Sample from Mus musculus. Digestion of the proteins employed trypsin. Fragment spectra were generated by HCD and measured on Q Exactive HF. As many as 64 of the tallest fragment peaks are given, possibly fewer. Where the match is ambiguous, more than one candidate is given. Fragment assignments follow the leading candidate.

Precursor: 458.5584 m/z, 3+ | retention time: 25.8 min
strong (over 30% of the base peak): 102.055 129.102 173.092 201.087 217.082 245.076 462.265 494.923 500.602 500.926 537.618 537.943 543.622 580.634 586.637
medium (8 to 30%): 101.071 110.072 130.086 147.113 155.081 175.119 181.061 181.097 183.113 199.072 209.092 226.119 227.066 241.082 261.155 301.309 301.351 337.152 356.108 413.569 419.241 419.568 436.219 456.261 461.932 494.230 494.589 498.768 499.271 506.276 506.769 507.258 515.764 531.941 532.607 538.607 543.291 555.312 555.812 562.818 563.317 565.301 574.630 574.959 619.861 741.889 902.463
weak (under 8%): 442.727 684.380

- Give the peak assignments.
  Q immonium: 101.071
E immonium: 102.055
y1-H2O: 129.102
y1-NH3: 130.086
y1: 147.113
a2: 217.082
b2-H2O: 227.066
b2: 245.076
y2: 261.155
y7-H2O^2: 442.727
y8-H2O^2: 506.769
y8-NH3^2: 507.258
y8^2: 515.764
y9^2: 565.301
y7: 902.463

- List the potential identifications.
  {"DEVQELRQDNK": "99%"}

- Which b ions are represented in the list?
  b2.

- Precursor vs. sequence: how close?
  Calc. m/z 458.5600, error -3.6 ppm.

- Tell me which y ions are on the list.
  y1, y2, y7, y8 and y9.

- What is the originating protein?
  Rho guanine nucleotide exchange factor 7 (Arhgef7, Q9ES28), residues 815 to 825.